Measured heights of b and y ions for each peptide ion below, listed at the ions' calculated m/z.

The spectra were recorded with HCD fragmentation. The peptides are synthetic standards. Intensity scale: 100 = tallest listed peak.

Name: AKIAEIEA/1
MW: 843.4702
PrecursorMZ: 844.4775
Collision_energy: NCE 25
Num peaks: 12
200.139 9 b2
219.098 2 y2
313.223 10 b3
332.182 4 y3
384.261 14 b4
461.224 2 y4
513.303 48 b5
532.261 7 y5
626.387 100 b6
645.345 9 y6
755.430 67 b7
773.440 3 y7

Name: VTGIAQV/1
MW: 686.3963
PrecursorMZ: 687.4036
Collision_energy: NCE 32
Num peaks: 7
201.123 71 b2
246.145 100 y2
258.145 69 b3
317.182 81 y3
371.229 69 b4
442.266 58 b5
570.325 32 b6

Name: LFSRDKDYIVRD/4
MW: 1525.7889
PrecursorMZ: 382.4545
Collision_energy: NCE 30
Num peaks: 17
134.045 3 y1
251.653 2 y4^2
290.146 13 y2
333.184 3 y5^2
389.214 100 y3
422.886 12 y10^3
431.725 3 b7^2
454.745 2 y7^2
471.909 53 y11^3
502.298 56 y4
513.256 6 b8^2
590.309 4 y9^2
619.320 1 b5
633.826 29 y10^2
665.362 38 y5
780.389 12 y6
862.442 3 b7

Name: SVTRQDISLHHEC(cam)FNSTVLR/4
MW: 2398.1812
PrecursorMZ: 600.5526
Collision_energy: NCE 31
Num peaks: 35
175.119 30 y1
187.108 31 b2
288.203 31 y2
344.175 5 b6^2
387.271 73 y3
444.233 9 b8^2
488.319 65 y4
521.916 25 b13^3
569.304 11 b10^2
570.939 8 b14^3
571.623 4 y14^3
575.351 96 y5
608.953 24 b15^3
609.965 5 y15^3
631.801 24 y10^2
637.834 16 b11^2
637.964 4 b16^3
687.342 100 b6
689.394 51 y6
700.330 29 y11^2
702.355 39 b12^2
738.367 77 y18^3
771.390 4 y19^3
782.370 99 b13^2
800.388 40 y13^2
836.462 12 y7
855.904 19 b14^2
887.458 12 b8
912.926 29 b15^2
914.444 4 y15^2
996.493 9 y8
1000.542 12 b9
1125.536 5 y9
1137.601 16 b10
1262.595 5 y10

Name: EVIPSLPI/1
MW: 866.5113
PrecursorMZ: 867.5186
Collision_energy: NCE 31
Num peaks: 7
229.118 41 b2
229.155 100 y2
342.202 19 b3
342.239 14 y3
439.255 4 b4
526.324 37 y5
639.371 9 b6

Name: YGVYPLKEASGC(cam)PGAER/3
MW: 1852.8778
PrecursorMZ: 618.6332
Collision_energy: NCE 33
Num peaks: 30
175.119 13 y1
221.092 63 b2
265.140 32 y5^2
304.162 3 y2
320.160 47 b3
345.155 3 y6^2
375.199 4 y3
432.220 17 y4
483.224 3 b4
529.273 100 y5
580.277 2 b5
581.269 26 y11^2
637.812 6 y12^2
686.338 53 y13^2
689.304 7 y6
693.361 2 b6
746.325 17 y7
767.870 29 y14^2
817.404 3 y15^2
833.357 21 y8
845.914 12 y16^2
904.394 21 y9
950.498 1 b8
1021.535 2 b9
1033.437 22 y10
1108.567 1 b10
1161.532 8 y11
1165.589 2 b11
1274.616 3 y12
1371.669 2 y13

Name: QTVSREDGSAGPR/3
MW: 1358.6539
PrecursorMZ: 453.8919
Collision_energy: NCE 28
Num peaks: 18
165.100 1 y3^2
175.119 3 y1
200.619 4 y4^2
230.114 4 b2
244.135 4 y5^2
272.172 7 y2
329.193 33 y3
351.182 1 b6^2
400.230 35 y4
472.731 17 y9^2
487.262 13 y5
516.241 100 b10^2
544.284 26 y6
565.781 91 y11^2
593.278 1 b12^2
616.305 36 y12^2
659.311 6 y7
788.353 4 y8

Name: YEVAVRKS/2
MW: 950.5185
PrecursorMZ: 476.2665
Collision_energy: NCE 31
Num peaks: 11
234.145 2 y2
280.679 3 y5^2
293.113 58 b2
330.214 11 y6^2
390.246 5 y3
392.182 5 b3
394.735 4 y7^2
489.314 13 y4
560.352 60 y5
659.420 100 y6
788.462 32 y7

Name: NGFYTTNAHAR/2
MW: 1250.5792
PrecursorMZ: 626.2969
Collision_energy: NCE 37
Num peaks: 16
172.072 50 b2
175.119 16 y1
246.156 13 y2
319.140 63 b3
335.175 4 y6^2
383.215 16 y3
385.699 5 y7^2
454.252 14 y4
467.230 4 y8^2
568.295 25 y5
569.275 3 y10^2
669.343 50 y6
770.390 95 y7
933.454 100 y8
1080.522 11 y9
1137.544 2 y10

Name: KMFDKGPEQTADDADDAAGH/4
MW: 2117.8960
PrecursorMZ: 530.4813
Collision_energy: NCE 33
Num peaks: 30
156.077 100 y1
178.090 2 y4^2
213.098 79 y2
235.603 5 y5^2
260.143 8 b2
284.135 64 y3
293.117 4 y6^2
328.635 1 y7^2
355.172 56 y4
388.190 1 b10^3
407.211 7 b3
467.229 6 b8^2
470.199 49 y5
522.238 12 b4
531.258 11 b9^2
581.782 16 b10^2
585.226 46 y6
617.300 12 b11^2
650.333 6 b5
656.263 5 y7
674.814 25 b12^2
707.354 2 b6
732.327 49 b13^2
767.846 4 b14^2
771.290 2 y8
825.359 4 b15^2
882.873 2 b16^2
886.317 1 y9
933.450 4 b8
1061.508 3 b9

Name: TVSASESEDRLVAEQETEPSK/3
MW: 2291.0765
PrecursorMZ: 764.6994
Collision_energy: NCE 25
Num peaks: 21
201.123 25 b2
288.155 3 b3
331.198 7 y3
460.240 1 y4
531.739 1 b10^2
561.288 2 y5
588.281 2 b11^2
690.330 2 y6
693.865 1 y12^2
751.378 1 y13^2
815.900 2 y14^2
818.389 2 y7
859.416 7 y15^2
923.937 6 y16^2
947.432 2 y8
967.453 18 y17^2
1002.971 9 y18^2
1018.469 6 y9
1046.487 100 y19^2
1175.554 1 b11
1274.622 1 b12

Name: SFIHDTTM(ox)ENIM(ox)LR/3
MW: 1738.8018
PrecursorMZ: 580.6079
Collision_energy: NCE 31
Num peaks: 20
175.119 49 y1
235.108 49 b2
274.665 5 y4^2
288.203 37 y2
435.238 100 y3
485.251 24 b4
520.249 4 y8^2
548.323 98 y4
600.278 30 b5
653.293 13 b11^2
662.365 98 y5
696.816 13 y11^2
701.325 34 b6
753.358 19 y12^2
791.408 74 y6
802.373 59 b7
938.443 7 y7
949.408 24 b8
1078.451 16 b9
1192.494 6 b10